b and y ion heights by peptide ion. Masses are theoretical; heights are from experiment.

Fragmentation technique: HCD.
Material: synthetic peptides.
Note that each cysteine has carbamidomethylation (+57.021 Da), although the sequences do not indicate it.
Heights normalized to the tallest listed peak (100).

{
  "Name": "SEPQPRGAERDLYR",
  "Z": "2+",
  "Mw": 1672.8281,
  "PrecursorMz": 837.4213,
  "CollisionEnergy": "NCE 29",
  "x": [175.119, 451.266, 566.293, 612.292, 616.828, 695.347, 722.394, 729.384, 750.365, 952.448, 979.496, 1108.549, 1223.576, 1499.724],
  "I": [10, 30, 9, 7, 6, 6, 3, 100, 13, 10, 4, 2, 10, 2],
  "label": ["y1", "y3", "y4", "b11++", "y10++", "b6", "y5", "y12++", "b13++", "b9", "y8", "b10", "b11", "b13"]
}

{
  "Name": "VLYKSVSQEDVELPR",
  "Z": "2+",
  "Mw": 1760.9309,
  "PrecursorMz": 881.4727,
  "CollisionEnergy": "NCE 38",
  "x": [175.119, 213.160, 272.172, 376.223, 385.256, 504.318, 514.298, 591.350, 613.367, 690.419, 693.865, 728.394, 775.396, 857.436, 985.495, 1034.552, 1072.527, 1171.595, 1258.627, 1386.722, 1549.786],
  "I": [11, 37, 28, 4, 27, 3, 7, 8, 50, 2, 9, 16, 3, 14, 12, 1, 70, 33, 100, 21, 13],
  "label": ["y1", "b2", "y2", "b3", "y3", "b4", "y4", "b5", "y5", "b6", "y12++", "y6", "y13++", "y7", "y8", "b9", "y9", "y10", "y11", "y12", "y13"]
}

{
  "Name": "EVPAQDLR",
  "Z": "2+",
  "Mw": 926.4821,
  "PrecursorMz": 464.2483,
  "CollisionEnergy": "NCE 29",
  "x": [175.119, 229.118, 288.203, 350.193, 403.230, 531.289, 602.326, 699.378],
  "I": [2, 7, 32, 100, 5, 18, 24, 60],
  "label": ["y1", "b2", "y2", "y6++", "y3", "y4", "y5", "y6"]
}

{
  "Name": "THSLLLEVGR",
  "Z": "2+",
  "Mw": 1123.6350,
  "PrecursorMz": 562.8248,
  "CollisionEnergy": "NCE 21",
  "x": [175.119, 232.140, 239.114, 326.146, 331.209, 439.230, 460.251, 512.301, 552.314, 573.336, 665.398, 686.420, 794.441, 799.504, 886.536, 893.509],
  "I": [2, 4, 95, 16, 7, 11, 13, 21, 18, 24, 8, 18, 5, 16, 100, 3],
  "label": ["y1", "y2", "b2", "b3", "y3", "b4", "y4", "y9++", "b5", "y5", "b6", "y6", "b7", "y7", "y8", "b8"]
}

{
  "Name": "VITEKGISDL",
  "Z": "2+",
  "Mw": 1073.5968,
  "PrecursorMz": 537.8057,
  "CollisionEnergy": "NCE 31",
  "x": [132.102, 213.160, 247.129, 314.207, 334.161, 504.266, 628.366, 632.361, 741.451, 761.404, 828.483, 862.452, 943.509, 975.536],
  "I": [12, 24, 10, 2, 4, 2, 3, 19, 4, 8, 3, 100, 7, 9],
  "label": ["y1", "b2", "y2", "b3", "y3", "y5", "b6", "y6", "b7", "y7", "b8", "y8", "b9", "y9"]
}

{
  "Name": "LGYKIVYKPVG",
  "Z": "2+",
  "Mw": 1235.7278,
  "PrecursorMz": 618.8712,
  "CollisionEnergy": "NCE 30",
  "x": [171.113, 175.108, 272.160, 334.176, 400.255, 452.287, 462.271, 531.821, 533.818, 562.329, 563.319, 575.355, 581.355, 662.387, 674.424, 775.471, 837.487, 903.566, 965.582],
  "I": [7, 10, 100, 11, 16, 15, 22, 19, 7, 14, 13, 30, 17, 23, 38, 23, 28, 7, 19],
  "label": ["b2", "y2", "y3", "b3", "y4", "y8++", "b4", "b9++", "y9++", "y10++", "y5", "b5", "b10++", "y6", "b6", "y7", "b7", "y8", "b8"]
}

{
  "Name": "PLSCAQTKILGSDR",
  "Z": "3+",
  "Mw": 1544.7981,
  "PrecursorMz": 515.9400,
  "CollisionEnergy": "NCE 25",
  "x": [175.119, 211.144, 298.176, 434.199, 443.726, 445.259, 500.268, 529.244, 544.807, 547.283, 556.810, 624.822, 657.302, 660.367, 668.338, 686.350, 724.880, 758.350, 788.462, 886.445, 889.510],
  "I": [6, 14, 2, 17, 2, 3, 12, 2, 4, 20, 4, 7, 4, 12, 100, 3, 32, 4, 3, 3, 2],
  "label": ["y1", "b2", "b3", "y4", "b8++", "y8++", "b9++", "b5", "y10++", "y5", "b10++", "y11++", "b6", "y6", "y12++", "b13++", "y13++", "b7", "y7", "b8", "y8"]
}

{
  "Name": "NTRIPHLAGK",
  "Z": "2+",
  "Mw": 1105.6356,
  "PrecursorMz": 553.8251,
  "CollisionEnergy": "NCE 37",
  "x": [147.113, 204.134, 216.098, 275.171, 291.672, 360.201, 372.199, 388.255, 416.743, 452.262, 480.772, 485.283, 525.314, 582.336, 622.367, 719.395, 735.451, 832.479, 903.516, 960.537],
  "I": [17, 33, 3, 48, 6, 100, 22, 18, 21, 12, 5, 23, 4, 7, 12, 59, 2, 15, 10, 4],
  "label": ["y1", "y2", "b2", "y3", "b5++", "b6++", "b3", "y4", "b7++", "b8++", "b9++", "b4", "y5", "b5", "y6", "b6", "y7", "b7", "b8", "b9"]
}

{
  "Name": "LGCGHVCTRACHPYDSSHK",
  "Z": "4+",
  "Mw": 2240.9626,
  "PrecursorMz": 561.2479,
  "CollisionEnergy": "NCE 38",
  "x": [147.113, 171.113, 284.172, 331.143, 371.204, 417.193, 443.189, 458.236, 525.224, 540.233, 573.263, 595.585, 618.942, 624.292, 636.773, 637.949, 691.293, 699.293, 705.303, 710.300, 729.831, 736.326, 784.323, 809.846, 833.379, 835.361, 859.380, 885.371, 892.874, 956.420, 1272.539],
  "I": [82, 44, 72, 20, 24, 87, 5, 87, 22, 16, 100, 8, 5, 19, 34, 8, 85, 21, 89, 25, 6, 97, 5, 29, 72, 5, 45, 35, 18, 6, 15],
  "label": ["y1", "b2", "y2", "b3", "y3", "y7++", "b8++", "y4", "b5", "y13+++", "y5", "b15+++", "y15+++", "b6", "b11++", "y16+++", "y17+++", "b18+++", "b12++", "y18+++", "y12++", "y6", "b7", "y13++", "y7", "b14++", "y14++", "b8", "b15++", "y16++", "b11"]
}

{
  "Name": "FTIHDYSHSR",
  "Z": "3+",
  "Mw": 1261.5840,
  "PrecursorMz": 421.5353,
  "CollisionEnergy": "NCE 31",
  "x": [175.119, 200.109, 243.625, 249.123, 262.151, 325.156, 382.670, 399.210, 451.199, 486.242, 507.741, 558.265, 614.293, 649.305, 764.332, 901.391],
  "I": [7, 5, 3, 7, 12, 2, 5, 11, 100, 15, 9, 7, 2, 30, 44, 11],
  "label": ["y1", "y3++", "y4++", "b2", "y2", "y5++", "y6++", "y3", "y7++", "y4", "y8++", "y9++", "b5", "y5", "y6", "y7"]
}

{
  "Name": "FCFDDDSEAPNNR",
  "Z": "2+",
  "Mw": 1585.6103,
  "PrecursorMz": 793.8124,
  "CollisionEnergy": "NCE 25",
  "x": [175.119, 308.106, 455.175, 500.258, 570.202, 571.295, 700.337, 720.278, 787.369, 800.256, 902.396, 1016.330, 1017.423, 1087.367, 1132.450, 1279.519],
  "I": [4, 74, 7, 100, 6, 47, 18, 16, 27, 5, 20, 6, 23, 15, 38, 94],
  "label": ["y1", "b2", "b3", "y4", "b4", "y5", "y6", "y12++", "y7", "b6", "y8", "b8", "y9", "b9", "y10", "y11"]
}